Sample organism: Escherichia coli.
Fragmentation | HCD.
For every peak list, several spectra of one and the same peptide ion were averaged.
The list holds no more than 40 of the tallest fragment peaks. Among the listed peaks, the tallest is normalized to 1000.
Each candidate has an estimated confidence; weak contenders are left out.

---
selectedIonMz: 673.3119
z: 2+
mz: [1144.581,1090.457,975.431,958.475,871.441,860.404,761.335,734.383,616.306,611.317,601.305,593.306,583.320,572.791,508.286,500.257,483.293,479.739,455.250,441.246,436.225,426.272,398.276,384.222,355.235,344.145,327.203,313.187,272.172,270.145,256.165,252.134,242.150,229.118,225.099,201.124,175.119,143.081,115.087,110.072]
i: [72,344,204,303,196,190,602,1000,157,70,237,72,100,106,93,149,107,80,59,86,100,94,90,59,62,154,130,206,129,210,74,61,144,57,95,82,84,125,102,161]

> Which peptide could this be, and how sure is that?
1. AALDDVC[Carbamidomethyl]TGGNPR - confident, 99%

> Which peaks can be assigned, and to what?
115.09: a2
143.08: b2
175.12: y1
256.17: b3
272.17: y2
344.15: internal-LDD
500.26: y5
601.31: y6
761.34: y7
860.40: y8
975.43: y9
1090.46: y10

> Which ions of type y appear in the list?
y1, y2, y5, y6, y7, y8, y9 and y10.

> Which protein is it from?
Lactaldehyde reductase (fucO, P0A9S1), residues 355 to 367.